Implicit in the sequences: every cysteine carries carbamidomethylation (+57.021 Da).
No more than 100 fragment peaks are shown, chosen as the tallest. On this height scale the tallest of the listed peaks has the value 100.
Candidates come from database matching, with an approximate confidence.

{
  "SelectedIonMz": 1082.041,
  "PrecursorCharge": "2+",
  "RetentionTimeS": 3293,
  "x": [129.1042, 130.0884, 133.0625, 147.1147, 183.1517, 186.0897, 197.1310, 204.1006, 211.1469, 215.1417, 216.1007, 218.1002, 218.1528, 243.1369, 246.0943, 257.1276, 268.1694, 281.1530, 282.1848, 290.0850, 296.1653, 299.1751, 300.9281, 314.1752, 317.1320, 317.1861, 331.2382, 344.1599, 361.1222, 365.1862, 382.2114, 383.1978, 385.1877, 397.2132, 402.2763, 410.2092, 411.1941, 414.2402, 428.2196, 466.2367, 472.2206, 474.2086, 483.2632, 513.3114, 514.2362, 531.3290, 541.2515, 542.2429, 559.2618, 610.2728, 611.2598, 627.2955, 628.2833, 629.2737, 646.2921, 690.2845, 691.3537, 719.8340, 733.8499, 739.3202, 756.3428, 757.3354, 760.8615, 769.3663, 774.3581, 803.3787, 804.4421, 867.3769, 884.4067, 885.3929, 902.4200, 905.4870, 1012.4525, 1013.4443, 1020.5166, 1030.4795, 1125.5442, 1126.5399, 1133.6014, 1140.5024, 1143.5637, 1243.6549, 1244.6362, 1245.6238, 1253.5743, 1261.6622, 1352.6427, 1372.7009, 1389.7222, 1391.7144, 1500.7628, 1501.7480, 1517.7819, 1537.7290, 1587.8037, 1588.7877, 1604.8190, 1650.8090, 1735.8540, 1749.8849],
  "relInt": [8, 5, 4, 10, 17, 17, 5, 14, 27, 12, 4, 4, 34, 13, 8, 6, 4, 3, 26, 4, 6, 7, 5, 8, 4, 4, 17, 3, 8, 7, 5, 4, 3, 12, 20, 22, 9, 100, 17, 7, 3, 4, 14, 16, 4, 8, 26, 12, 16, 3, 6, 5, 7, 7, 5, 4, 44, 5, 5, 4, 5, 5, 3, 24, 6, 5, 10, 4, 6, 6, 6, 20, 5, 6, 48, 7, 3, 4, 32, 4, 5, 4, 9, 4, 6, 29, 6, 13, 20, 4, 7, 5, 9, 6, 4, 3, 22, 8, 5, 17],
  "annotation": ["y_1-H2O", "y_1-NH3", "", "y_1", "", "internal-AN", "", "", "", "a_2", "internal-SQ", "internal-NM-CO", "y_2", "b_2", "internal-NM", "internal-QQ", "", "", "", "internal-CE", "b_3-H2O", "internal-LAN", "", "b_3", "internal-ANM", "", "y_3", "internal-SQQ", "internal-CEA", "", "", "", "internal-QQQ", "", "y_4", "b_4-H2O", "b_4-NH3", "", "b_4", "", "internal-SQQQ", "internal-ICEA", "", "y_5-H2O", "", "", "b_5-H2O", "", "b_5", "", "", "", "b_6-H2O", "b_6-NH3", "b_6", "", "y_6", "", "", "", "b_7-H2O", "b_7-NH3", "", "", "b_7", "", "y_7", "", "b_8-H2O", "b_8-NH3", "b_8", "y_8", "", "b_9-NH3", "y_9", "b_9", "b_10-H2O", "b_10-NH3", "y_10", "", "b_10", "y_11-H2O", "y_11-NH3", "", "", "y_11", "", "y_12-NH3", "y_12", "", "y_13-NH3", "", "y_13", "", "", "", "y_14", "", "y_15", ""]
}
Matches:
- ELANMSQQQIDTICEAIAK (confidence 99%)
Modifications: only the fixed ones
Calculated mass: 2162.0348 Da
Backbone bonds with an ion: 16 of 18
From protein: Acetaldehyde dehydrogenase (Acetylating) (RAK27_04075, A0AAW9K6A1)
Species: Carnobacterium maltaromaticum
Order not shown by the fragments: E1-L2, C14-E15

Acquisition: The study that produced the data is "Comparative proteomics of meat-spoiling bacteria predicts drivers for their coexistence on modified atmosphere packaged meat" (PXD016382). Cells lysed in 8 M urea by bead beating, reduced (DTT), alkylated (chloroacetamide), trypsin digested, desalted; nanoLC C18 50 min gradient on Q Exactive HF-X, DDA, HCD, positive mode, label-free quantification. The sample: material: bacterial cells; medium: meat simulation medium; time: exponential growth phase. Enzyme: trypsin. Spectra were recorded on Q Exactive HF-X using HCD fragmentation.